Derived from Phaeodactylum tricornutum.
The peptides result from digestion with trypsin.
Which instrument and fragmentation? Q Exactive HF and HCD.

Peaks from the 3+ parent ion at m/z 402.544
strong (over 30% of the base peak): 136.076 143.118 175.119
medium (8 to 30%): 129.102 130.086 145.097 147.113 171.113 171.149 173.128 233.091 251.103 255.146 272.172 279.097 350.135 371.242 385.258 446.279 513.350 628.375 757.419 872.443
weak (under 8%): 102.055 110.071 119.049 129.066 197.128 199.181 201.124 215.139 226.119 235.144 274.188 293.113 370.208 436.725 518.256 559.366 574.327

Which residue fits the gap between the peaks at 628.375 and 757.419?
A difference of 129.044 is observed; it matches glutamate (E), residue mass 129.043.

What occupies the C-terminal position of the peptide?
Arginine, symbol R.

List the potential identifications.
AVYDEDKLPR
Conf.: secure
Competing matches: none close

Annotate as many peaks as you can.
175.12 = y_1+; 272.17 = y_2+; 385.26 = y_3+; 513.35 = y_4+; 628.38 = y_5+; 757.42 = y_6+; 872.44 = y_7+; 436.73 = y_7++; 518.26 = y_8++; 171.11 = b_2+; 255.15 = y_2-NH3+; 370.21 = y_6-H2O++; 143.12 = a_2+; 251.10 = internal YD-CO; 279.10 = internal YD; 102.06 = Imm-E; 136.08 = Imm-Y

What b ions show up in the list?
b2.